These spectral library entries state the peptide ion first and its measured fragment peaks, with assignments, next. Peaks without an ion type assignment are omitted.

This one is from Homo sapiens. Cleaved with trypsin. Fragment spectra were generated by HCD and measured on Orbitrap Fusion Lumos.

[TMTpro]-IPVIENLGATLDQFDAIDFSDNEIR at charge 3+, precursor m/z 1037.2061
175.119	15 <y1>
187.144	5 <int(TL-CO)>
215.139	5 <int(TL)>
226.082	11 <int(EN-H2O)>
228.134	5 <int(NL)>
230.114	4 <int(GAT)>
243.134	7 <int(IE)>
244.093	19 <int(EN)>
288.203	16 <y2>
305.215	6 <intact tag>
312.156	4 <int(TLD-H2O)>
330.166	4 <int(TLD)>
357.177	16 <int(IEN)>
390.304	12 <a1>
391.162	3 <int(DQF)>
417.246	4 <y3>
418.299	100 <b1>
439.256	4 <int(PVIE)>
458.225	4 <int(TLDQ)>
531.289	31 <y4>
553.299	9 <int(PVIEN)>
586.426	6 <a3>
614.421	74 <b3>
646.316	9 <y5>
666.383	4 <int(PVIENL)>
727.505	57 <b4>
733.348	25 <y6>
856.548	37 <b5>
880.416	48 <y7>
970.590	41 <b6>
978.419	4 <y8-NH3>
995.443	64 <y8>
1083.674	22 <b7>
1108.527	25 <y9>
1140.695	12 <b8>
1179.564	35 <y10>
1211.732	15 <b9>
1277.572	4 <y11-NH3>
1294.591	40 <y11>
1294.772	5 <b10-H2O>
1312.781	6 <b10>
1441.659	28 <y12>
1552.695	12 <y13-NH3>
1569.717	13 <y13>
1570.720	14 <y13 isotope>
1667.726	5 <y14-NH3>
1684.742	29 <y14>
1797.825	9 <y15>
1798.829	11 <y15 isotope>
1898.873	7 <y16>
Confidence: 99%

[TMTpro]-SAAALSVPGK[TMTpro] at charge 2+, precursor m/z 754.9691
305.214	9 <intact tag>
364.251	2 <a1>
392.247	7 <b1>
435.289	2 <a2>
451.320	16 <y1>
463.284	10 <b2>
506.326	3 <a3>
508.343	2 <y2>
534.321	16 <b3>
577.363	2 <a4>
605.358	24 <b4>
605.395	100 <y3>
690.448	2 <a5>
704.463	10 <y4>
718.442	23 <b5>
745.963	3 <prec-H2O^2>
777.481	2 <a6>
787.464	18 <b6-H2O>
791.495	12 <y5>
805.474	34 <b6>
876.547	5 <a7>
886.532	37 <b7-H2O>
904.543	21 <b7>
975.616	4 <y7>
1046.651	3 <y8>
1058.618	3 <b9>
1117.692	2 <y9>
Confidence: 99%

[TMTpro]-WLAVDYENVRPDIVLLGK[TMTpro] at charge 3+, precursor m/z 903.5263
305.214	37 <intact tag>
451.321	33 <y1>
463.297	21 <a1>
491.293	53 <b1>
508.341	100 <y2>
604.378	27 <b2>
621.424	32 <y3>
675.413	34 <b3>
734.512	19 <y4>
767.407	11 <b10-NH3^2>
774.482	24 <b4>
833.574	13 <y5>
881.957	33 <b12^2>
882.458	61 <b12^2 isotope>
889.510	65 <b5>
897.858	18 <prec-NH3^3>
910.532	53 <y13^2>
911.034	66 <y13^2 isotope>
946.663	24 <y6>
968.048	17 <y14^2>
1053.102	12 <y16^2>
1053.599	23 <y16^2 isotope>
1109.640	24 <y17^2>
1110.145	52 <y17^2 isotope>
1158.737	32 <y8>
1181.617	19 <b7>
Confidence: 99%

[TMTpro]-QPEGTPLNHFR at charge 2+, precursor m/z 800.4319
110.071	4 <imm. H>
175.119	9 <y1>
305.214	8 <intact tag>
322.187	4 <y2>
405.278	18 <a1>
433.273	74 <b1>
459.246	6 <y3>
556.263	5 <y4-NH3>
573.289	2 <y4>
631.373	2 <a3>
659.370	6 <b3>
766.398	5 <y6-NH3>
783.424	12 <y6>
791.426	3 <prec-H2O^2>
791.919	20 <prec-NH3^2>
817.437	10 <b5>
941.494	24 <y8>
1027.572	2 <b7>
1070.541	4 <y9>
1141.618	5 <b8>
1149.580	3 <y10-H2O>
1150.564	12 <y10-NH3>
1167.590	100 <y10>
Confidence: 99%

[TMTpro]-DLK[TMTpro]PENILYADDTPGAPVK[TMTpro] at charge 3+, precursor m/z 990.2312
155.081	5 <int(PG)>
226.118	9 <int(PGA)>
305.214	8 <intact tag>
324.224	9 <y3^2>
420.241	11 <b1>
436.780	8 <y6^2>
451.320	44 <y1>
483.317	18 <b3^2>
533.325	6 <b2>
550.388	7 <y2>
596.365	8 <b5^2>
647.441	100 <y3>
653.387	29 <b6^2>
709.929	43 <b7^2>
718.478	11 <y4>
766.471	50 <b8^2>
775.500	13 <y5>
848.003	26 <b9^2>
872.552	77 <y6>
883.521	10 <b10^2>
937.632	3 <a3>
941.034	12 <b11^2>
941.536	16 <b11^2 isotope>
965.628	25 <b3>
973.600	16 <y7>
984.561	4 <prec-NH3^3>
998.548	20 <b12^2>
999.049	32 <b12^2 isotope>
1040.068	4 <b13-H2O^2>
1040.566	6 <b13-NH3^2>
1049.072	13 <b13^2>
1049.573	23 <b13^2 isotope>
1088.627	7 <y8>
1203.653	7 <y9>
1274.691	9 <y10>
1305.764	5 <b6>
1418.848	6 <b7>
1437.754	7 <y11>
1531.935	6 <b8>
1550.833	3 <y12>
1551.843	4 <y12 isotope>
1694.995	3 <b9>
1996.086	3 <b12>
Confidence: 99%